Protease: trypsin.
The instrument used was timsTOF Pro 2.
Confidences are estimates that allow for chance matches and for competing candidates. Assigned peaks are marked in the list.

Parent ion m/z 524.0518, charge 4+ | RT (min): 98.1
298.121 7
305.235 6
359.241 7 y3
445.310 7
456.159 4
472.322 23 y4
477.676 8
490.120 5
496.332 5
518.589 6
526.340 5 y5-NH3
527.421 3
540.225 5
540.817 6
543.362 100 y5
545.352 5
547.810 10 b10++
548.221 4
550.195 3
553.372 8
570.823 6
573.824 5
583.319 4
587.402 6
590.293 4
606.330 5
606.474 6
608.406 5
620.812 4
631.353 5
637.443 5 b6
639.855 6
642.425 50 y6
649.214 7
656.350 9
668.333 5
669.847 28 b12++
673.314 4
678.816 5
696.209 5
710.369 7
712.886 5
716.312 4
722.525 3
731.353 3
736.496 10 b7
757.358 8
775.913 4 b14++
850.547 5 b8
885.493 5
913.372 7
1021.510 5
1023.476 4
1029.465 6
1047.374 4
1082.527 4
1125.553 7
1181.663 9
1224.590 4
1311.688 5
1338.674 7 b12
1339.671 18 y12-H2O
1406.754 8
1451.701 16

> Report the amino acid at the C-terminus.
R = arginine.

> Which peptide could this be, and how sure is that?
{"KGKLPIVNEDDELVAIIAR": "high"}

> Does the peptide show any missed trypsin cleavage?
After K1 and K3; 2 in total.